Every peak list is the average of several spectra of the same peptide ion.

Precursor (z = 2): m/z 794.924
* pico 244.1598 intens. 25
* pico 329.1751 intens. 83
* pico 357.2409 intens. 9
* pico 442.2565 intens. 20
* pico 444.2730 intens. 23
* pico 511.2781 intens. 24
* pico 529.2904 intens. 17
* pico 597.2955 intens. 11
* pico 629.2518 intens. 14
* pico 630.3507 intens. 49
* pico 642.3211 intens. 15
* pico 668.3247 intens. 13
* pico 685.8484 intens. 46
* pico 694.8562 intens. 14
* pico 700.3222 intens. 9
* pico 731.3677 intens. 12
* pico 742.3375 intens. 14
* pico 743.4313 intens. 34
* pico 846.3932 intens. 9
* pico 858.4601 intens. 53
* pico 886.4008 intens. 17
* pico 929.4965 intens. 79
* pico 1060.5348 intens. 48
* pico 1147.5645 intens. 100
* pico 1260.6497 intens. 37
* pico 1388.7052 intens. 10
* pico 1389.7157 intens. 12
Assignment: SIQLSMADIWSLPK
Conf.: 99%
Other contenders: none
Formula: C72H117N17O21S; Monoisotopic mass: 1587.8331 Da; Cleavages seen: 11 of 13; Order taken from the database: S1-I2, P13-K14
Fragment ions:
m/z 244.1598: y2
m/z 357.2409: y3
m/z 444.2730: y4
m/z 630.3507: y5
m/z 743.4313: y6
m/z 858.4601: y7
m/z 929.4965: y8
m/z 1060.5348: y9
m/z 1147.5645: y10
m/z 1260.6497: y11
m/z 1388.7052: y12
m/z 694.8562: y12++
m/z 329.1751: b3
m/z 442.2565: b4
m/z 529.2904: b5
m/z 731.3677: b7
m/z 846.3932: b8
m/z 685.8484: y12-H2O++
m/z 511.2781: b5-H2O
m/z 642.3211: b6-H2O
m/z 1389.7157: y12 iso1

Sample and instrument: The sample analysed here came from Zea mays. Dissociation method: CID.